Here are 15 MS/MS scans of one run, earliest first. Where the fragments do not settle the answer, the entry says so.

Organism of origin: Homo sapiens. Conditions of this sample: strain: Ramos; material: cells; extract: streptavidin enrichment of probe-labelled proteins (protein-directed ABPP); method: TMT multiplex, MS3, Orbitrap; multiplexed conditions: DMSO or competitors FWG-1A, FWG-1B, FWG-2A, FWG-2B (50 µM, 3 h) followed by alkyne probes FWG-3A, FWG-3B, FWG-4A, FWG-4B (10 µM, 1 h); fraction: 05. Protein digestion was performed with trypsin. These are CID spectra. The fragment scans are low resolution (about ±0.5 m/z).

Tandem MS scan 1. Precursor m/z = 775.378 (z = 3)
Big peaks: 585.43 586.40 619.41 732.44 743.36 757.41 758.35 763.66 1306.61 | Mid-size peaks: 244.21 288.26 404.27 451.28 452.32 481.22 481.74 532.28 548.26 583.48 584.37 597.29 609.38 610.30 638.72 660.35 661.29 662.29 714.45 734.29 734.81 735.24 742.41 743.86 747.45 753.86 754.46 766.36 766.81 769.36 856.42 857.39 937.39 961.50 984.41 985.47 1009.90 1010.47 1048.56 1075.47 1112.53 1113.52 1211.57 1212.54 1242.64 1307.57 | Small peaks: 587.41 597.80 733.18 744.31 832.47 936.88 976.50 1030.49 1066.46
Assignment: [TMTpro]-VQEGNESYQQSC[Carbamidomethyl]GTYLR as its M+1 isotope
Certainty: 0.75
Other contenders: [TMTpro]-VQEGNESYQQ[Deamidated]SC[Carbamidomethyl]GTYLR (0.10)
Protein's organism: Homo sapiens
Explained peaks for the leading candidate: 288.26 y2 | 404.27 b1 | 451.28 y3 | 452.32 y3 13C | 532.28 b2 | 597.29 b8-H2O^2 | 609.38 y5 | 638.72 y10^2 | 734.81 b10^2 | 769.36 y6 | 832.47 b5 | 856.42 y7 | 857.39 y7 13C | 937.39 b14^2 | 961.50 b6 | 984.41 y8 | 1030.49 b7-H2O | 1048.56 b7 | 1075.47 b16^2 | 1112.53 y9 | 1113.52 y9 13C | 1211.57 b8 | 1212.54 b8 13C

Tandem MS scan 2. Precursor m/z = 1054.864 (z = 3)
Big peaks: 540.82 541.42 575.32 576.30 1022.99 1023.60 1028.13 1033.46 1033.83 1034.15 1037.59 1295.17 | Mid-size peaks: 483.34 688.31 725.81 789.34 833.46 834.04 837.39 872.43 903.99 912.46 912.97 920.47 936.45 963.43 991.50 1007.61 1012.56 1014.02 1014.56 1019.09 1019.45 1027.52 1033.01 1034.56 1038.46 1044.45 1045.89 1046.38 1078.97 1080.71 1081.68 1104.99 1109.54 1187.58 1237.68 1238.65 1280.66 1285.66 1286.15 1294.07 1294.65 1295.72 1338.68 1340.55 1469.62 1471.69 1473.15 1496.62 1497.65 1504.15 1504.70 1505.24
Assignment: [TMTpro]-IK[TMTpro]DDGPSQSESATETAM[Oxidation]TLPSESR as its M+1 isotope
Certainty: 0.95
Theoretical neutral mass: 3160.5691 Da | Explained intensity: 29% | Backbone bonds with an ion: 11 of 23 | Protein's organism: Homo sapiens
Explained peaks: 483.34 b3^2 | 540.82 b4^2 | 575.32 y5 | 576.30 y5 13C | 688.31 y6 | 789.34 y7 | 833.46 b10^2 or b2-NH3 | 936.45 y8 | 963.43 b13^2 | 1007.61 y9 | 1027.52 b14^2 | 1080.71 b4 | 1081.68 b4 13C | 1187.58 b17^2 | 1237.68 y11 or b18^2 | 1294.65 b19^2 | 1338.68 y12 | 1496.62 y14 | 1497.65 y14 13C

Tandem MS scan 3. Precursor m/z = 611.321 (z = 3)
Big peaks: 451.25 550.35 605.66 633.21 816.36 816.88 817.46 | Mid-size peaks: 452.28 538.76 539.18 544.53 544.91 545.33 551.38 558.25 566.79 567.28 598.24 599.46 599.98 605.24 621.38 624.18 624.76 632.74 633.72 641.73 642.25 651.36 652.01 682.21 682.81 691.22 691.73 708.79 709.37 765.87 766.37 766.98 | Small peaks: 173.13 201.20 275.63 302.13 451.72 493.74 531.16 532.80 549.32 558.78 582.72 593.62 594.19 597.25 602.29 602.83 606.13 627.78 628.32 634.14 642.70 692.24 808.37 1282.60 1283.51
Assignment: SLTNDWEDHLAVK[TMTpro]
Certainty: 0.99
Theoretical neutral mass: 1830.9437 Da | Explained intensity: 51% | Backbone bonds with an ion: 9 of 12
Explained peaks: 173.13 a2 | 201.20 b2 | 275.63 y2^2 | 302.13 b3 | 451.25 y1 | 493.74 y6^2 | 531.16 b5 | 544.91 y11^3 | 549.32 y7-H2O^2 | 550.35 y2 | 551.38 y2 13C | 558.25 y7^2 | 597.25 b10-H2O^2 | 605.66 prec-H2O^3 | 621.38 y3 | 632.74 b11-H2O^2 | 642.25 b11^2 | 651.36 y8^2 | 682.81 b12-NH3^2 or b12-H2O^2 | 691.73 b12^2 | 709.37 y9^2 | 766.37 y10^2 | 816.88 y11^2 | 1282.60 b11

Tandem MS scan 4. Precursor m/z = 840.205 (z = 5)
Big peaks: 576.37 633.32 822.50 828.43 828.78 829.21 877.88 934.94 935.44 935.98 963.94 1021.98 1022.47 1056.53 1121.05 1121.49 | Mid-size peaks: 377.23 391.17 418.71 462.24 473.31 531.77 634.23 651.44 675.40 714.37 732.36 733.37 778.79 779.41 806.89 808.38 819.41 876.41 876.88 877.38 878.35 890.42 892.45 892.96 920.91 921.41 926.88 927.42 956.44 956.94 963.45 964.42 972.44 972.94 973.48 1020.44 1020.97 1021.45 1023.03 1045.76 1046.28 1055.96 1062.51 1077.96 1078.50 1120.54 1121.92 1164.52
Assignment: [TMTpro]-ASGPPGNEHLYENLC[Carbamidomethyl]VLEASPTLHGGEPEPHEGPGSR as its M+1 isotope
Certainty: 0.85
Theoretical neutral mass: 4194.9990 Da | Explained intensity: 27% | Backbone bonds with an ion: 11 of 36 | Protein's organism: Homo sapiens
Explained peaks: 418.71 y8^2 | 473.31 y5 | 531.77 y10^2 | 576.37 b9^2 | 633.32 b10^2 | 714.37 b5 or b11^2 | 819.41 y8-NH3 | 877.38 y17^2 | 892.45 b14^2 | 921.41 y18^2 | 956.94 y19^2 | 1020.97 y20^2 | 1021.98 b16^2 | 1062.51 y10 | 1077.96 y21^2 or b28^3 | 1078.50 b17^2 | 1121.05 b29^3

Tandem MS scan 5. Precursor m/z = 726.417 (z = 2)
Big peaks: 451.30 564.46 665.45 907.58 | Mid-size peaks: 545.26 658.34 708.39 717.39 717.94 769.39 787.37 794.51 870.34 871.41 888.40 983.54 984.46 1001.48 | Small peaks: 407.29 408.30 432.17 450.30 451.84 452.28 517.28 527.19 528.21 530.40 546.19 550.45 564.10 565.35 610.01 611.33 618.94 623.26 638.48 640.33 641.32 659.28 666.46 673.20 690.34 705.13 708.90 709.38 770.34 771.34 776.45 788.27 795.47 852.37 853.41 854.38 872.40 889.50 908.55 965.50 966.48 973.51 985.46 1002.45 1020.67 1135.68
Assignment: TNTDILETLK[TMTpro]
Certainty: 0.99
Theoretical neutral mass: 1450.8204 Da | Explained intensity: 76% | Backbone bonds with an ion: 7 of 9 | Protein's organism: Homo sapiens
Explained peaks: 432.17 b4 | 451.30 y1 | 517.28 a5 | 527.19 b5-H2O | 545.26 b5 | 546.19 b5 13C | 564.46 y2 | 565.35 y2 13C | 640.33 b6-H2O | 658.34 b6 | 659.28 b6 13C | 665.45 y3 | 666.46 y3 13C | 717.39 prec-H2O^2 | 769.39 b7-H2O | 776.45 y4-H2O | 787.37 b7 | 788.27 b7 13C | 794.51 y4 | 795.47 y4 13C | 870.34 b8-H2O | 871.41 b8-NH3 | 872.40 b8-NH3 13C | 888.40 b8 | 907.58 y5 | 908.55 y5 13C | 983.54 b9-H2O | 1001.48 b9 | 1002.45 b9 13C | 1020.67 y6 | 1135.68 y7

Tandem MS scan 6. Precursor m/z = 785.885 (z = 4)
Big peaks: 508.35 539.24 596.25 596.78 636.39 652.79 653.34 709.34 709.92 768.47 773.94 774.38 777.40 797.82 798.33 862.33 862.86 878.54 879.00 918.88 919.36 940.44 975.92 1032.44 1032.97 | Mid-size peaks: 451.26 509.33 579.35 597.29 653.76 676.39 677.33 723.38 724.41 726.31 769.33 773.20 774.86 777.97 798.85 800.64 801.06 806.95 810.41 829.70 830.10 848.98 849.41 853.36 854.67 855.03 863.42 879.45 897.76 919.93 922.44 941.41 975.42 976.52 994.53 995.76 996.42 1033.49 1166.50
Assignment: [TMTpro]-EIETYHNLLEGGQEDFESSGAGK[TMTpro] with a sodium ion in place of a proton (+21.982 Da); the site is not settled
Certainty: 0.90
Protein's organism: Homo sapiens
Explained peaks: 451.26 y1 | 508.35 y2 | 509.33 y2 13C | 539.24 b6^2 | 579.35 y3 | 596.25 b7^2 | 636.39 y4 | 652.79 b8^2 | 676.39 b3 | 677.33 b3 13C | 709.34 b9^2 | 723.38 y5 | 773.94 b10^2 | 777.40 b4 | 797.82 y13^2 | 810.41 y6 | 862.86 y14^2 | 918.88 y15^2 | 922.44 b5-H2O | 940.44 b5 | 941.41 b5 13C | 975.92 y16^2 | 1032.44 y17^2 | 1166.50 b17^2

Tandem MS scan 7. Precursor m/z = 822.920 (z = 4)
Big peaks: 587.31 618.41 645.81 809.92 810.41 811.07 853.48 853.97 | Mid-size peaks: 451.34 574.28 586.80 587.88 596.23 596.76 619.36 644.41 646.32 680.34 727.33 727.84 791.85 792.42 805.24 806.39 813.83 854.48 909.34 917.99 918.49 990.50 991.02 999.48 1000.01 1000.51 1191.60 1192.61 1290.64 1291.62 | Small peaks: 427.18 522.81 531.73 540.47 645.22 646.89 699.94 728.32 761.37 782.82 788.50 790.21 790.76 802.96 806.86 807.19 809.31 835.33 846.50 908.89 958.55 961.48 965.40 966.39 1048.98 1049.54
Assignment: [TMTpro]-EALPMDTEVYESPYADPEEIRPK[TMTpro] as its M+1 isotope
Certainty: 0.99
Theoretical neutral mass: 3286.6565 Da | Explained intensity: 41% | Backbone bonds with an ion: 12 of 22 | Protein's organism: Homo sapiens
Explained peaks: 451.34 y1 | 540.47 y11^3 | 586.80 y7^2 | 618.41 b3 | 619.36 b3 13C | 644.41 y8^2 | 645.81 b9^2 | 699.94 y15^3 | 791.85 b11^2 | 809.92 y11^2 | 835.33 b12^2 | 846.50 b5 | 853.48 y12^2 | 917.99 y13^2 | 961.48 b6 | 965.40 b14^2 | 990.50 y14-H2O^2 | 1000.01 y14^2 | 1048.98 y15^2 | 1191.60 b8 | 1192.61 b8 13C | 1290.64 b9 | 1291.62 b9 13C

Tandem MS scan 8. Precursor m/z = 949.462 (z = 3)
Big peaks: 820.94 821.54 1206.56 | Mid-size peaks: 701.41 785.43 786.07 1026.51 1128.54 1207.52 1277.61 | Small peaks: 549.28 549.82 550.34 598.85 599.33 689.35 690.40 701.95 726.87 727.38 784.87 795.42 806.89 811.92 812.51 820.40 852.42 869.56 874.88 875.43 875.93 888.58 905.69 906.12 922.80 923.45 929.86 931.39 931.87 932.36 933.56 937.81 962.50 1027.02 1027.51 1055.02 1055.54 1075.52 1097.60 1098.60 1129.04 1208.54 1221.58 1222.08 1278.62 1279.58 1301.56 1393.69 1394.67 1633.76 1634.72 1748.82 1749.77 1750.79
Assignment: [TMTpro]-QWAGVDSTEDPEEPPDVSWAVAR as its M+1 isotope
Certainty: 0.50
Explained peaks: 549.28 y10^2 | 689.35 y6 | 923.45 b14^2 | 1097.60 y10 | 1098.60 y10 13C | 1206.56 b19-H2O^2 | 1393.69 b10 | 1394.67 b10 13C | 1748.82 b13 | 1749.77 b13 13C

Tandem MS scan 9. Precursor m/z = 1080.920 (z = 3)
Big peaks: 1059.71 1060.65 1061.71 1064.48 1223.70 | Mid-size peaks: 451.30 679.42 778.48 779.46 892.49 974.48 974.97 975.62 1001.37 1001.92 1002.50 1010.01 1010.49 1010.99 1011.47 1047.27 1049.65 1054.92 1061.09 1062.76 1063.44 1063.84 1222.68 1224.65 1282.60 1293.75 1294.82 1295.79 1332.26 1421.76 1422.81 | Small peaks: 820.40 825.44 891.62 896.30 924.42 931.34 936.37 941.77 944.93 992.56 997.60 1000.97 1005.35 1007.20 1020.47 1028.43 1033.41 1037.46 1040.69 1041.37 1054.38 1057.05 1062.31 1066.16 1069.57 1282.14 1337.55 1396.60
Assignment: K[TMTpro]EEENASVIDSAELQAYPALVVEK[TMTpro]
Certainty: 0.75
Other contenders: [TMTpro]-KEEENASVIDSAELQAYPALVVEK[TMTpro] (0.10)
Protein's organism: Homo sapiens
Explained peaks for the leading candidate: 451.30 y1 | 679.42 y3 | 778.48 y4 | 779.46 y4 13C | 820.40 b4 | 891.62 y5 | 974.97 b15^2 | 1000.97 b16-H2O^2 | 1010.49 b16^2 | 1059.71 y7 | 1060.65 y7 13C | 1066.16 y17-H2O^2 | 1222.68 y8 | 1282.14 b21^2 | 1293.75 y9 | 1294.82 y9 13C | 1421.76 y10

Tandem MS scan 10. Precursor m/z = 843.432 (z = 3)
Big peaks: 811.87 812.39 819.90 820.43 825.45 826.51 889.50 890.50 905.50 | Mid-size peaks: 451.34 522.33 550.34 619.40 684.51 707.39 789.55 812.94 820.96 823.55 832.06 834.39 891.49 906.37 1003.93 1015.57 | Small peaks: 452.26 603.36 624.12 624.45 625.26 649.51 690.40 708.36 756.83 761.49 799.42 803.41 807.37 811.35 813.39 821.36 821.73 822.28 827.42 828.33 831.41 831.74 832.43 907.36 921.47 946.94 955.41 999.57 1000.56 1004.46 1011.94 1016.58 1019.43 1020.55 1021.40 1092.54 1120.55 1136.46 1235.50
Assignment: [TMTpro]-AGEQAQPPGDQEPEAVLAM[Oxidation]LR as its M+1 isotope
Certainty: 0.40
Explained peaks: 619.40 y5 | 690.40 b4 | 761.49 b5 | 789.55 y7 | 819.90 y15^2 | 889.50 b6 | 890.50 b6 13C | 905.50 b15^2 | 1015.57 y9 | 1016.58 y9 13C | 1120.55 b19^2

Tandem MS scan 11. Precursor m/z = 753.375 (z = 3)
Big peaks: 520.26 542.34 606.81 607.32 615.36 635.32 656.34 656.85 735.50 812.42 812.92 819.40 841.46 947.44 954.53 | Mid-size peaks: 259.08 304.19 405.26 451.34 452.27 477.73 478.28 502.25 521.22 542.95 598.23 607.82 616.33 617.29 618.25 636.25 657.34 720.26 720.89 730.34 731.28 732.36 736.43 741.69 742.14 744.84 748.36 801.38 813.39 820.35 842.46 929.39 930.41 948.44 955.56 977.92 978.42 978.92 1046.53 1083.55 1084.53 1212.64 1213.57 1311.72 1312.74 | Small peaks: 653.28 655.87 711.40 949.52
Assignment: [TMTpro]-FYPEIEEVQALDDTER
Certainty: 0.99
Theoretical neutral mass: 2257.1075 Da | Explained intensity: 65% | Backbone bonds with an ion: 13 of 15 | Protein's organism: Homo sapiens
Explained peaks: 304.19 y2 | 405.26 y3 | 452.27 b1 | 502.25 y4-H2O | 520.26 y4 | 521.22 y4 13C | 606.81 b7^2 | 615.36 b2 | 616.33 b2 13C | 617.29 y5-H2O | 635.32 y5 | 636.25 y5 13C | 653.28 y11^2 | 656.34 b8^2 | 711.40 b9-H2O^2 | 720.26 b9^2 | 730.34 y6-H2O | 748.36 y6 | 801.38 y7-H2O | 812.92 b11^2 | 819.40 y7 | 820.35 y7 13C | 841.46 b4 | 842.46 b4 13C | 930.41 y8-NH3 | 947.44 y8 | 948.44 y8 13C | 954.53 b5 | 955.56 b5 13C | 977.92 b14^2 | 1046.53 y9 | 1083.55 b6 | 1084.53 b6 13C | 1212.64 b7 | 1213.57 b7 13C | 1311.72 b8 | 1312.74 b8 13C

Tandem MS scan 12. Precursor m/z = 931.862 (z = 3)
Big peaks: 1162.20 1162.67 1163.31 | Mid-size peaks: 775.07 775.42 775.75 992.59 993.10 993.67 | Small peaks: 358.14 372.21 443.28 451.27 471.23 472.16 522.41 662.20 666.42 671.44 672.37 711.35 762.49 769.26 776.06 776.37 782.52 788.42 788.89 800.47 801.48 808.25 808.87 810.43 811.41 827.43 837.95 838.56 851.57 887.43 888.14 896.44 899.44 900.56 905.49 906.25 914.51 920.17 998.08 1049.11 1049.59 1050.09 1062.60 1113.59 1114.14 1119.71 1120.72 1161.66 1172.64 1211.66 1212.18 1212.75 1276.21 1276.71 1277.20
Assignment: IEEVPELPLVVEDK[TMTpro]VEGYK[TMTpro]
Certainty: 0.99
Theoretical neutral mass: 2792.5709 Da | Explained intensity: 60% | Backbone bonds with an ion: 9 of 18 | Protein's organism: Homo sapiens
Explained peaks: 372.21 b3 | 443.28 a4 | 451.27 y1 | 471.23 b4 | 472.16 b4 13C | 671.44 y3 | 672.37 y3 13C | 775.42 y15^3 | 800.47 y4 | 801.48 y4 13C | 808.25 y16^3 | 810.43 b7 | 811.41 b7 13C | 837.95 y9^2 | 992.59 y12^2 | 1049.59 y13^2 | 1162.67 y15^2 | 1163.31 b18-H2O^2 | 1212.18 y16^2 | 1276.71 y17^2

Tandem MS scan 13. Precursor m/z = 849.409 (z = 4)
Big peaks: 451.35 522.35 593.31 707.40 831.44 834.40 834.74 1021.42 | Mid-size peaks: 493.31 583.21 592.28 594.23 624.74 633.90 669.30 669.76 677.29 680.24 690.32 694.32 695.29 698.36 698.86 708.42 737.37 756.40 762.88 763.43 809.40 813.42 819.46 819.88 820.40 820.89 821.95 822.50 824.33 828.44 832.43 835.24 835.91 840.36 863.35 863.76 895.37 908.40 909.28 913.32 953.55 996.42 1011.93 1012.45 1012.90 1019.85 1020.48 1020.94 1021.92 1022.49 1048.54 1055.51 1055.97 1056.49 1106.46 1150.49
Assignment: [TMTpro]-DVSSFLETTADVEEITGEGLTASGSGDVM[Oxidation]R as its M+1 isotope
Certainty: 0.90
Theoretical neutral mass: 3392.6102 Da | Explained intensity: 21% | Backbone bonds with an ion: 10 of 29 | Protein's organism: Homo sapiens
Explained peaks: 593.31 y5 | 594.23 y5 13C | 680.24 y6 | 737.37 y7 | 822.50 b5-H2O | 824.33 y8 | 840.36 b5 | 895.37 y9 | 953.55 b6 | 996.42 y10 | 1012.45 b16-H2O^2 | 1021.42 b16^2 | 1055.51 y21^2

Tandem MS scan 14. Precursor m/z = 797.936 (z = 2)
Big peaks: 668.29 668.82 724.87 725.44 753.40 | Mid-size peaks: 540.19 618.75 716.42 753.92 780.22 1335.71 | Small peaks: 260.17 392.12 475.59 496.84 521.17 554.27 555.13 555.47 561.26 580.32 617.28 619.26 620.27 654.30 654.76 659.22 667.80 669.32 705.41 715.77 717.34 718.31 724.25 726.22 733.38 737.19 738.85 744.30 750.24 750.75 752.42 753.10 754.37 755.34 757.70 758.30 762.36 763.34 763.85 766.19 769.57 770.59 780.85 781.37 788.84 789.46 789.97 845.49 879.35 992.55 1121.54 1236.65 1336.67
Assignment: [TMTpro]-QALVEFEDVLGA
Certainty: 0.90
Theoretical neutral mass: 1593.8575 Da | Explained intensity: 11% | Backbone bonds with an ion: 7 of 11 | Protein's organism: Homo sapiens
Explained peaks: 260.17 y3 | 617.28 b3 | 716.42 b4 | 717.34 b4 13C | 845.49 b5 | 879.35 y8 | 992.55 b6 | 1121.54 b7 | 1236.65 b8 | 1335.71 b9 | 1336.67 b9 13C

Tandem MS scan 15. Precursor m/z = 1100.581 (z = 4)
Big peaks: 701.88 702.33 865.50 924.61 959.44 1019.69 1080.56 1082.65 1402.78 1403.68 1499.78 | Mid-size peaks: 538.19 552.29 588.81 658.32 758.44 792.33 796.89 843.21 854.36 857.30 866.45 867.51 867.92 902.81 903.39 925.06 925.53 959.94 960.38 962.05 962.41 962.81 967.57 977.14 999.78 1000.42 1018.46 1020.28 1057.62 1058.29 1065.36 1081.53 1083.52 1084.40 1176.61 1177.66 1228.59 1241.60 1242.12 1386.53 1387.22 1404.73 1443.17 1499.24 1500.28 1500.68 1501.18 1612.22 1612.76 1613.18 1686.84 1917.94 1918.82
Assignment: DQMLPEPISFEAAAIPVAEK[TMTpro]EEALLPEPDVPTDTK[TMTpro]
Certainty: 0.90
Theoretical neutral mass: 4398.3053 Da | Explained intensity: 35% | Backbone bonds with an ion: 6 of 34 | Protein's organism: Homo sapiens
Explained peaks: 552.29 y2 | 588.81 y8^2 | 701.88 y10^2 | 758.44 y11^2 | 865.50 y5 | 866.45 y5 13C | 967.57 y21^3 | 1176.61 y8 | 1177.66 y8 13C | 1386.53 b23^2 or y33^3 | 1402.78 y10 | 1403.68 y10 13C | 1443.17 b24^2 | 1499.78 b25^2